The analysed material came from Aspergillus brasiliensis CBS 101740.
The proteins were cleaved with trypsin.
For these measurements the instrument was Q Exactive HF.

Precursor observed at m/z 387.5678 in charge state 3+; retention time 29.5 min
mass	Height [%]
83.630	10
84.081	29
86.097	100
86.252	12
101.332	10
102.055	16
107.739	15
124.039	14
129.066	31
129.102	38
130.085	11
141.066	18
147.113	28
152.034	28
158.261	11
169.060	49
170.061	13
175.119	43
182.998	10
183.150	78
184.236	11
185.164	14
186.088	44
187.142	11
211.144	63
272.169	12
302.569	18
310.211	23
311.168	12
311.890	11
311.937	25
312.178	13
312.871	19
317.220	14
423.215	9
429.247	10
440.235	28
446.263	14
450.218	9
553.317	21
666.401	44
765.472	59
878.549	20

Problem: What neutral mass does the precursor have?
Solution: In daltons, 1159.682, from (m/z − 1.00728) × 3.

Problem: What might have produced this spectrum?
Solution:
  GQPLVLIQHR	0.99

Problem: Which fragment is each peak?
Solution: 175.119 -> y1, 312.178 -> y2, 440.235 -> y3, 553.317 -> y4, 666.401 -> y5, 765.472 -> y6, 878.549 -> y7, 186.088 -> b2, 423.215 -> y3-NH3, 169.060 -> b2-NH3, 183.150 -> int. PL-CO, 211.144 -> int. PL, 310.211 -> int. PLV, 86.097 -> Imm-L/I, 170.061 -> b2-NH3 M+1

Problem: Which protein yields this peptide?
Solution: Prephenate dehydrogenase [NADP(+)] (ASPBRDRAFT_51846, A0A1L9UWX2), residues 136 to 145.

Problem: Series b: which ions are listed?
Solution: b2.

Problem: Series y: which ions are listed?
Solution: y1, y2, y3, y4, y5, y6 and y7.

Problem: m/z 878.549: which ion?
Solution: The annotation at m/z 878.549 is y7, which stands for the last 7 residues (LVLIQHR), charge 1+.